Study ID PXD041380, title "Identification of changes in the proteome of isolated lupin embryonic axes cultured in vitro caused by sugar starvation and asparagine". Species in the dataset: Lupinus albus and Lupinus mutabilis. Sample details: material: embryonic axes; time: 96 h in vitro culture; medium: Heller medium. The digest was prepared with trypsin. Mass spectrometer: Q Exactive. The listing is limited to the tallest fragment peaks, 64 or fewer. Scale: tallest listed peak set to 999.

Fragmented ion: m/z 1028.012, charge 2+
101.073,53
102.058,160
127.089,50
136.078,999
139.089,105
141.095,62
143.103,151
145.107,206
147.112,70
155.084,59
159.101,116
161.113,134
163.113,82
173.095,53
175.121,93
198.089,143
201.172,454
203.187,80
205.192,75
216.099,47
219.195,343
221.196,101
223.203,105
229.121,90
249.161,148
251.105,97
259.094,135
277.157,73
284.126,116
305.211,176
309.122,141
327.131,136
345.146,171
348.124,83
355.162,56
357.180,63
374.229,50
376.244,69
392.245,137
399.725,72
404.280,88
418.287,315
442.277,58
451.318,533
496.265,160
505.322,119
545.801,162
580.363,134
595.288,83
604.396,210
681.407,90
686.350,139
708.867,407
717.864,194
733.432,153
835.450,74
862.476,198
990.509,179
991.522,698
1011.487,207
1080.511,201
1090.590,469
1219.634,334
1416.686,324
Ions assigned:
345.146	y(2)
392.245	b(1)
505.322	b(2)
604.396	b(3)
733.432	b(4)
862.476	b(5)
991.522	b(6)
1090.590	b(7)
1219.634	b(8)
327.131	y(2)-H2O
136.078	Imm-Y
305.211	tag ion
Proposed peptides:
#1 [iTRAQ8plex]-SLVEEEVEQSYLYY (prob. 99%)
Theoretical neutral mass: 2054.0039 Da | Cleavages seen: 9 of 13 | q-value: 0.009 | From protein: Alpha-mannosidase (Lalb_Chr24g0403181, A0A6A4N9A2) | Residues: 628-641 | Specificity: one end was not made by the enzyme | Order not fixed by the main ion series: Q9-L12